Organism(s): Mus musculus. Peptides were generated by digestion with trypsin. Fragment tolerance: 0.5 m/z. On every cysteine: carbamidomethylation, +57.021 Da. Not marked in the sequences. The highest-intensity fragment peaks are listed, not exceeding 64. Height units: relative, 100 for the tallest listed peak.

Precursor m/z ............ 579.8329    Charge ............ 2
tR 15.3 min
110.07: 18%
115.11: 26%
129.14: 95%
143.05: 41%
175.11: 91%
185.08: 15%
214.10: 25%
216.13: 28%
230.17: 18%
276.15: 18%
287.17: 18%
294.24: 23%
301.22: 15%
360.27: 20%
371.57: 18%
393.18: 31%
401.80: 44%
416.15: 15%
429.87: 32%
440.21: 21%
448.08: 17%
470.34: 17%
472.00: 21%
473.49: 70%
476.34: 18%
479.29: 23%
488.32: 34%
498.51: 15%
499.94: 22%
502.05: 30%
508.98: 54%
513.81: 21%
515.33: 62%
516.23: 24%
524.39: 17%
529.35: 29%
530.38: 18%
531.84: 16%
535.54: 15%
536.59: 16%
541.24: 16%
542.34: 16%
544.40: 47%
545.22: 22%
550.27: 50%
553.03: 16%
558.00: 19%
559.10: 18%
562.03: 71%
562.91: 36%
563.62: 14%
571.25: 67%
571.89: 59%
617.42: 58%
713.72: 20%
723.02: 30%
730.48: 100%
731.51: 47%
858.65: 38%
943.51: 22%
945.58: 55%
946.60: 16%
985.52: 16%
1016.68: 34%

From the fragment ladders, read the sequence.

Neutral mass 1157.651 Da (precursor m/z 579.8329, 2+).

y ladder, read from the C-terminal end, beginning with water plus a proton (19.018):
y1 175.11: +156.09 = R
y3 360.27: +185.16 = a mass that would fit A + N, or G + K/Q
y4 488.32: +128.05 = K/Q
y5 617.42: +129.10 = E
y6 730.48: +113.06 = L/I
y7 858.65: +128.17 = K/Q
y8 945.58: +86.93 = S
y9 1016.68: +71.10 = A
MH+ exceeds the last y ion by 141.98, corresponding to maybe A + A

The b series goes from the N-terminus, and its starting value is a proton (1.007):
b2 143.05: +142.04 = maybe A + A
b3 214.10: +71.05 = A
b4 301.22: +87.12 = S
b6 542.34: +241.12 = a mass that would fit K/Q + L/I

Together the steps give [142.04]AS(K/Q)LE(K/Q)[185.16]R, with each open stretch written as its mass. Any L could be I.

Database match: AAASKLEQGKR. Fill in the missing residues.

AA accounts for the 142.04 gap (calc. 142.074).
GK accounts for the 185.16 gap (calc. 185.116).
Total: 1157.652 Da calculated, 1157.651 Da from the precursor.

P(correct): 0.99
Explained peaks:
* 730.48 = y6
* 175.11 = y1
* 473.49 = y8^2+
* 571.25 = precursor-18^2+
* 617.42 = y5
* 945.58 = y8
* 508.98 = y9^2+
* 544.40 = y10^2+
* 731.51 = y6 13C
* 143.05 = b2
* 858.65 = y7
* 488.32 = y4
* 1016.68 = y9
* 429.87 = y7^2+
* 115.11 = a2
* 214.10 = b3
* 360.27 = y3
* 470.34 = y4-18
* 524.39 = b6-18
* 946.60 = y8 13C
* 542.34 = b6
* 301.22 = b4